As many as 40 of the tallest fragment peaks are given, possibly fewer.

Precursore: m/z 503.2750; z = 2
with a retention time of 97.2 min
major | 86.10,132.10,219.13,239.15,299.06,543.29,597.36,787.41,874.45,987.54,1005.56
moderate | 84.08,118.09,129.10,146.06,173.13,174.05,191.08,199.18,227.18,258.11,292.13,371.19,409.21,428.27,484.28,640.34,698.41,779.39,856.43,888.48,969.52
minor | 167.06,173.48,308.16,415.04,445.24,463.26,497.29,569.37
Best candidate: KLWDPFSL - firm
Modified residues: none | Formula: C50H72N10O12 | Precursor error: +2.3 ppm | Matched intensity: 44% | Source protein: Methylcytosine dioxygenase TET3 (TET3, O43151) | Protein positions: 1601-1608 | Organism: Homo sapiens | Precursor neutral mass: 1004.535 Da
Identified fragments:
132.10,y(1) +L
219.13,y(2) +S
463.26,y(4) +PF
428.27,b(3) +KLW
543.29,b(4) +D
640.34,b(5) +P
787.41,b(6) +F
874.45,b(7) +S
445.24,y(4)-H2O
856.43,b(7)-H2O
84.08,imm K-NH3
86.10,imm L/I

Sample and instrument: The sample was sourced from Homo sapiens. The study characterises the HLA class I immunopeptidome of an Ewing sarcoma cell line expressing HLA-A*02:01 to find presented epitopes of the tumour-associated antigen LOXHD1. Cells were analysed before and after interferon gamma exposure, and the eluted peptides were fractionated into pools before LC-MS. The peptides went into the measurement without being digested by a protease. The peptides were measured on Orbitrap Fusion.